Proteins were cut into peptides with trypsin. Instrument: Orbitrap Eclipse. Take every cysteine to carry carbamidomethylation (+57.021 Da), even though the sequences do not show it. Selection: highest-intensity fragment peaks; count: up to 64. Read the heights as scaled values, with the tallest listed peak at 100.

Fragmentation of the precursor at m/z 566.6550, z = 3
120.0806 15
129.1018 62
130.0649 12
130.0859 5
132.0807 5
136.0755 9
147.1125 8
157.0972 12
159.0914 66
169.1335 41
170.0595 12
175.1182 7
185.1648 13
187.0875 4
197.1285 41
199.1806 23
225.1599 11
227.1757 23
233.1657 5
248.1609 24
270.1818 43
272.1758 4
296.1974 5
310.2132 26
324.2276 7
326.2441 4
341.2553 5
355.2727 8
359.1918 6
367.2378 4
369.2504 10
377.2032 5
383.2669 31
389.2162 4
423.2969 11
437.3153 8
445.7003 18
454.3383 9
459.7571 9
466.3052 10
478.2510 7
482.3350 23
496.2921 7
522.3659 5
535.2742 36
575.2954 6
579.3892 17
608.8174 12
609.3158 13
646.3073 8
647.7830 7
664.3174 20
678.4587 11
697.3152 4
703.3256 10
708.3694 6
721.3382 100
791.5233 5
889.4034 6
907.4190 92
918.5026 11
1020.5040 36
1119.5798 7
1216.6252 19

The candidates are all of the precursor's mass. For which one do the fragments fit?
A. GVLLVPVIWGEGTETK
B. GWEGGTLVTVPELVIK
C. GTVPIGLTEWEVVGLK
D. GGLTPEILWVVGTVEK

GVLLVPVIWGEGTETK, labeled A.

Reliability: high
Peak labels: 129.1018 is a2, 130.0859 is y1-NH3, 147.1125 is y1, 157.0972 is b2, 159.0914 is immonium W, 169.1335 is int. VP-CO, 197.1285 is int. VP, 199.1806 is int. LL-CO, 227.1757 is int. LL, 248.1609 is y2, 270.1818 is b3, 296.1974 is int. VPV, 310.2132 is int. LVP, 326.2441 is int. VLL, 355.2727 is a4, 359.1918 is y3-H2O, 377.2032 is y3, 383.2669 is b4, 423.2969 is int. LLVP, 445.7003 is y8-NH3++, 454.3383 is a5, 478.2510 is y4, 482.3350 is b5, 496.2921 is int. PVIW, 535.2742 is y5, 579.3892 is b6, 608.8174 is y11++, 609.3158 is y11++ 13C, 646.3073 is y6-H2O, 664.3174 is y6, 678.4587 is b7, 703.3256 is y7-H2O, 721.3382 is y7, 889.4034 is y8-H2O, 907.4190 is y8, 1020.5040 is y9, 1119.5798 is y10, 1216.6252 is y11